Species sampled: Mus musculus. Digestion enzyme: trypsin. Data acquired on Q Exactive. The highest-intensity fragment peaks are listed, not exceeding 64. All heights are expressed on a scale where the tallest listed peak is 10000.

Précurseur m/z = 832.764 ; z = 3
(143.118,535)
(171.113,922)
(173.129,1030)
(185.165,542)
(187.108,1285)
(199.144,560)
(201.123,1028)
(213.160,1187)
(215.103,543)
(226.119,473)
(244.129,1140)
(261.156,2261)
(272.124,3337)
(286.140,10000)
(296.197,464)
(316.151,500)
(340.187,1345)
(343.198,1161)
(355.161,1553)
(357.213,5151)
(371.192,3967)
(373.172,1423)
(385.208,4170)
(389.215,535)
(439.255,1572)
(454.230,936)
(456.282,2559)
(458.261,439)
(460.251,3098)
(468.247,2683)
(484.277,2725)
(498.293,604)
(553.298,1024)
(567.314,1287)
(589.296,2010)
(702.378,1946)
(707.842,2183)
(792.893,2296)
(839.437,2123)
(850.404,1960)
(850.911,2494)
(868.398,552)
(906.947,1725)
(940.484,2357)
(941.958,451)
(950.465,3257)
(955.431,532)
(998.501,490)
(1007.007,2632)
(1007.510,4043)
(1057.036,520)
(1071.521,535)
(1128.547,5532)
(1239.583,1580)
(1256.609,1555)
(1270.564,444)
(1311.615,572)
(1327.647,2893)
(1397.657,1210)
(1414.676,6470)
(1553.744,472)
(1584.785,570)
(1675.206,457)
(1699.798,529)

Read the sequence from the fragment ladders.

The neutral mass calculated from the precursor m/z 832.764 and charge 3+ is 2495.270 Da.

The y series goes from the C-terminus, and its starting value is water plus a proton (19.018):
y2 261.156: +242.138 = a gap that fits E + L/I, or K + N (order open)
y3 389.215: +128.059 = Q
y4 460.251: +71.036 = A
y5 589.296: +129.045 = E
y6 702.378: +113.082 = L/I
y7 839.437: +137.059 = H
y8 940.484: +101.047 = T
y9 1071.521: +131.037 = M
y10 1128.547: +57.026 = G
y11 1256.609: +128.062 = Q
y12 1327.647: +71.038 = A
y13 1414.676: +87.029 = S
y15 1584.785: +170.109 = a gap that fits A + V, or G + L/I (order open)
y16 1699.798: +115.013 = D
The gap from the last y ion to the whole peptide (MH+) is 796.48, which corresponds to a gap that this step does not resolve

b fragments, read from the N-terminus, starting with one proton (1.007):
b2 171.113: +170.106 = a gap that fits A + V, or G + L/I (order open)
b3 286.140: +115.027 = D
b4 385.208: +99.068 = V
b5 484.277: +99.069 = V

Joining the ladders at b 484.277 and y 1699.798: 313.21 = a gap that this step does not resolve

Result: [170.106]DVV[313.21]D[170.109]SAQGMTHLEAQ[242.138], incomplete where a mass is shown. L stands for leucine or isoleucine, which have the same mass.

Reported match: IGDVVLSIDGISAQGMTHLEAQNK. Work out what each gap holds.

Gap 170.106 -> IG (170.106)
Gap 313.21 -> LSI (313.200)
Gap 170.109 -> GI (170.106)
Gap 242.138 -> NK (242.138)
Peptide mass: 2495.269 Da (calculated).

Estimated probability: 0.99
Annotation:
- 143.118: a_2
- 171.113: b_2
- 173.129: internal LS-CO
- 185.165: internal VL-CO
- 187.108: internal DV-CO
- 199.144: internal VV
- 201.123: internal LS
- 213.160: internal VL
- 215.103: internal DV
- 244.129: y_2-NH3
- 261.156: y_2
- 272.124: internal GDV
- 286.140: b_3
- 316.151: internal SID
- 357.213: a_4
- 371.192: internal GDVV
- 373.172: internal SIDG
- 385.208: b_4
- 389.215: y_3
- 456.282: a_5
- 460.251: y_4
- 484.277: b_5
- 589.296: y_5
- 702.378: y_6
- 707.842: y_13²⁺
- 792.893: y_15²⁺
- 839.437: y_7
- 850.404: y_16²⁺
- 850.911: y_16²⁺ 13C
- 906.947: y_17²⁺
- 940.484: y_8
- 941.958: y_18-NH3²⁺
- 950.465: y_18²⁺
- 998.501: y_19-NH3²⁺
- 1007.007: y_19²⁺
- 1007.510: y_19²⁺ 13C
- 1071.521: y_9
- 1128.547: y_10
- 1239.583: y_11-NH3
- 1256.609: y_11
- 1327.647: y_12
- 1397.657: y_13-NH3
- 1414.676: y_13
- 1584.785: y_15
- 1699.798: y_16